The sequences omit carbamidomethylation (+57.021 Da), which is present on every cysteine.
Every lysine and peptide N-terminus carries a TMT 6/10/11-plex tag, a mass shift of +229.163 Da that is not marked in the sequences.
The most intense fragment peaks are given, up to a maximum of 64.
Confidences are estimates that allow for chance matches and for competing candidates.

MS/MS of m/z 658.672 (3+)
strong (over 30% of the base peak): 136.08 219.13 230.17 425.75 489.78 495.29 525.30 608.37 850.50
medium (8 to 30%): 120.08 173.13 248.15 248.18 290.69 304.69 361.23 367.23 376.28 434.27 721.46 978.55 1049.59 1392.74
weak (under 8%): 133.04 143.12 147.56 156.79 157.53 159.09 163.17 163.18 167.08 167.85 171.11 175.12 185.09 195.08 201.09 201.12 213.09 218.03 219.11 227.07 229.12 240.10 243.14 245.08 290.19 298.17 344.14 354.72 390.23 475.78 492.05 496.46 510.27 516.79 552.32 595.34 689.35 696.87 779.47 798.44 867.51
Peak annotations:
136.08	immonium Y
143.12	internal-AV-CO
171.11	internal-AV
201.09	internal-AE
201.12	y2-H2O
219.13	y2
227.07	internal-ED-H2O
229.12	internal-VE
230.17	cleaved tag
243.14	internal-LE
245.08	internal-ED
248.15	b2++
304.69	b3++
344.14	internal-VED
361.23	b4++
367.23	b1
425.75	b5++
489.78	b6++
495.29	b2
516.79	b7-NH3++
525.30	b7++
608.37	b3
696.87	b10++
721.46	b4
850.50	b5
978.55	b6
1049.59	b7
1392.74	b10
Proposed sequence: HQILEQAVEDYAETV, 0.99
Elemental formula: C84[13C]4H137N20[15N]O30; Explained intensity: 74%; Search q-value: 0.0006; Protein match: Spectrin beta chain, non-erythrocytic 1 (SPTBN1, Q01082); Position in protein: 1634-1648; Organism: Homo sapiens; Peptide ends: one end was not made by the enzyme; Order taken from the database: V8-D10, Y11-E13, T14-V15

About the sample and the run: Origin (species): Homo sapiens. Experimental condition: material: lung tissue; clinical group: never-smoker lung adenocarcinoma without EGFR or ALK alteration; extract: tryptic peptides, high-pH reversed-phase fraction, global proteome; fraction: 12. Digested with trypsin. The fragmentation method was HCD, and the measurements were made on Q Exactive.